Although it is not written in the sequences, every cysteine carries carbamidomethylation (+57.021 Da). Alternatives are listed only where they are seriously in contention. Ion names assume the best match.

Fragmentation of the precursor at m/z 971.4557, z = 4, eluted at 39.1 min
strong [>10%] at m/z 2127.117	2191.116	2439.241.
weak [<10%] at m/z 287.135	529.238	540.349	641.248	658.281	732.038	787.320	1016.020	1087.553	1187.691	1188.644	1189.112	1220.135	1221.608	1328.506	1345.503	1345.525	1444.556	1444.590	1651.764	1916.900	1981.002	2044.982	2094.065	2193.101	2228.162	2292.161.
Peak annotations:
- y5, 540.349
- y11, 1187.691
- y21, 2094.065
- y22 +P, 2191.116
- y23 +T, 2292.161
- y24 +F, 2439.241
- y24++, 1220.135
- b3 +SQA, 287.135
- b5 +NQ, 529.238
- b6 +E, 658.281
- b12, 1345.525
- b13 +V, 1444.590
- y22-CH4SO, 2127.117
- y22-NH3++, 1087.553
- y23-CH4SO, 2228.162
- b6-NH3, 641.248
- b12-NH3, 1328.506
Proposed sequence: SQANQESDQDQNVFTPPSM(ox)SSGLSGSPPARPEPPAKK (confidence 90%)
Mods: oxidation on M19
Formula: C162H256N48O61S
Theoretical neutral mass: 3881.8126 Da
Error: -4.9 ppm
Bonds covered: 10 of 36
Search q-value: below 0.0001
Species: Sordaria macrospora
Neutral mass: 3881.794 Da

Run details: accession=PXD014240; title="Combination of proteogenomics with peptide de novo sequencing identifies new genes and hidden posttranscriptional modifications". The sample analysed here came from Sordaria macrospora. Conditions of this sample: strain: R19027 (wild type); genotype: wild type; genome: PRJNA391581; material: mycelium; time: 7 days; medium: BMM liquid medium; method: trypsin digestion, pH 8. Protease used: trypsin.